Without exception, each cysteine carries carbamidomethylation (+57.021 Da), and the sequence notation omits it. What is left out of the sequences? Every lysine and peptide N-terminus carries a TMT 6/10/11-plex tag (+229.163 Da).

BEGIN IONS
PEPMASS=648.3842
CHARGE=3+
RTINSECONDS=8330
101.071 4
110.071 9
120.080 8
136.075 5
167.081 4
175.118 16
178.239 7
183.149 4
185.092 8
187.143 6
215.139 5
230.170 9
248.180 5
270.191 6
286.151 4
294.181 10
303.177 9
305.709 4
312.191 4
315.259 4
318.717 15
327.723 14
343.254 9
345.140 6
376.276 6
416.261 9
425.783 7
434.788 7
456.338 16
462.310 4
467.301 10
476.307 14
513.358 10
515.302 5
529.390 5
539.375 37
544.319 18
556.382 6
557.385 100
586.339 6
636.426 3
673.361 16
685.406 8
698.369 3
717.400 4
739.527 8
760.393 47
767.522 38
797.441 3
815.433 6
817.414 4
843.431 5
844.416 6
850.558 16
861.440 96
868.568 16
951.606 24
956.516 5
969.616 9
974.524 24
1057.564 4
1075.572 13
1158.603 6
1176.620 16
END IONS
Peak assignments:
m/z 175.118: y1
m/z 303.177: y2
m/z 416.261: y3
m/z 544.319: y4
m/z 673.361: y5
m/z 760.393: y6
m/z 861.440: y7
m/z 974.524: y8
m/z 1075.572: y9
m/z 1176.620: y10
m/z 343.254: b1
m/z 456.338: b2
m/z 557.385: b3
m/z 767.522: b5
m/z 868.568: b6
m/z 969.616: b7
m/z 286.151: y2-NH3
m/z 843.431: y7-H2O
m/z 844.416: y7-NH3
m/z 956.516: y8-H2O
m/z 1057.564: y9-H2O
m/z 1158.603: y10-H2O
m/z 539.375: b3-H2O
m/z 636.426: b4-H2O
m/z 850.558: b6-H2O
m/z 951.606: b7-H2O
m/z 315.259: a1
m/z 529.390: a3
m/z 739.527: a5
m/z 187.143: int(LT-CO)
m/z 215.139: int(LT)
m/z 294.181: int(LTP-H2O)
m/z 312.191: int(LTP)
m/z 345.140: int(SEQ)
m/z 101.071: imm. Q
m/z 230.170: tag ion
Best candidate: LLTPITTLTSEQIQR
Confidence in the match: confident, 99%
Not ruled out: none
Mods: only the fixed ones
Molecular formula: C83[13C]4H152N21[15N]O27
Explained intensity: 76%
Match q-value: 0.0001
Taxon: Felis catus
Neutral mass: 1942.131 Da

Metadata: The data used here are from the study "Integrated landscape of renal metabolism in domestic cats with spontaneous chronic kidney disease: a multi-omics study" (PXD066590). Sample organism: Felis catus. Conditions of this sample: material: kidney medulla. The proteins had been digested by trypsin. Measurements were performed with Orbitrap Fusion Lumos as the instrument.